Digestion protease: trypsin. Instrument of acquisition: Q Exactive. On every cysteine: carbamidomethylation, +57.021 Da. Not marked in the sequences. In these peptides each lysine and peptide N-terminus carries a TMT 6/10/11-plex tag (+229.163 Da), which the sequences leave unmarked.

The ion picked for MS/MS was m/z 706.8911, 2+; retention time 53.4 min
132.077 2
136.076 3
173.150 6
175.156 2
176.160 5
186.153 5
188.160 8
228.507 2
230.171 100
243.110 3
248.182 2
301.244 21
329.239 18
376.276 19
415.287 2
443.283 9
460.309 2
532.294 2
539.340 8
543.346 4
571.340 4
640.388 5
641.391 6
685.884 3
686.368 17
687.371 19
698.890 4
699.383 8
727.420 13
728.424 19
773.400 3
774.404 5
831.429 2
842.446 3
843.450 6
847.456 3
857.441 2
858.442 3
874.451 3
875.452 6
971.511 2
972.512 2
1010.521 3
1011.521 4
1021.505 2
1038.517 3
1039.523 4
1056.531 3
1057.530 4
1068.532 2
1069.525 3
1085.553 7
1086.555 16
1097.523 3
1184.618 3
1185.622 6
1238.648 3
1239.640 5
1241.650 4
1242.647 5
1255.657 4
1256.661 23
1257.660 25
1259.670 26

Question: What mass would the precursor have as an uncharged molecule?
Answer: The neutral mass is 1411.768 Da, from (m/z − 1.00728) × 2.

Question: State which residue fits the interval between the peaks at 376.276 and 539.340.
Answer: The gap comes to 163.064. The residue that fits is tyrosine (Y), residue mass 163.063.

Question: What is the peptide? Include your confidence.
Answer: VNQDSTYK - 0.99

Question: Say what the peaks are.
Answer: {"y1 +K": 376.276, "y2 +Y": 539.340, "y3 +T": 640.388, "y4 +S": 727.420, "y5 +D": 842.446, "b1 +V": 329.239, "b2 +N": 443.283, "b3 +Q": 571.340, "b4 +D": 686.368, "b5 +S": 773.400, "b6 +T": 874.451, "a1": 301.244, "a2": 415.287, "a3": 543.346, "imm. Y": 136.076, "whole tag": 230.171}

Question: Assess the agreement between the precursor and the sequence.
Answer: The theoretical m/z is 706.8929, which gives an error of -2.6 ppm.

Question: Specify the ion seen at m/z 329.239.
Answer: The identity of the m/z 329.239 peak is b1: the first residue (V), charge 1+.

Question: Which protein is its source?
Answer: Large ribosomal subunit protein eL15A (RPL15A, P05748), residues 121 to 128; the same sequence is also encoded elsewhere (other genes: 1).